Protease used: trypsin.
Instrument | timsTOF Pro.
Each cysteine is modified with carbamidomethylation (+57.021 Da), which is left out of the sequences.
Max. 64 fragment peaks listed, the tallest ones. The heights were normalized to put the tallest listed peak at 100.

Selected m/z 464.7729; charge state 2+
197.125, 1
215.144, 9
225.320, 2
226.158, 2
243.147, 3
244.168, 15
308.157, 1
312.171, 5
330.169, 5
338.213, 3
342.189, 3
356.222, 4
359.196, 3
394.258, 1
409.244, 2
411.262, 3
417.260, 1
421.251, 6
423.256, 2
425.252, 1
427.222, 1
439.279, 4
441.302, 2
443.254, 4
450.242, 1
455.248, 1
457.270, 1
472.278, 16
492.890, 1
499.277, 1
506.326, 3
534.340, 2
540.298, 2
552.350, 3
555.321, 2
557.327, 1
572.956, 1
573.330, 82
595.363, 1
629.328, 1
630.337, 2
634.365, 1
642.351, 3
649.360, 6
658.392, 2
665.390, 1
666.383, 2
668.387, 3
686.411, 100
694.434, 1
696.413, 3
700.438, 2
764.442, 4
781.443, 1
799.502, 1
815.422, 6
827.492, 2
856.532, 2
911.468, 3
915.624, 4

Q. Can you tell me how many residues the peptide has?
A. It contains 8 residues.

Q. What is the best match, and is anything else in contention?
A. ELLTLDPK (very high)

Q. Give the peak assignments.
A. y2 at 244.168, y3 at 359.196, y4 at 472.278, y5 at 573.330, y6 at 686.411, y7 at 799.502, b3 at 356.222, b4 at 457.270, y2-H2O at 226.158, y5-H2O at 555.321, b3-H2O at 338.213, b5-H2O at 552.350, a2 at 215.144, int TLD at 330.169, int TLDP at 427.222, int LTLD at 443.254

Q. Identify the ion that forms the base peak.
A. m/z 686.411 represents y6, namely the last 6 residues (LTLDPK), charge 1+.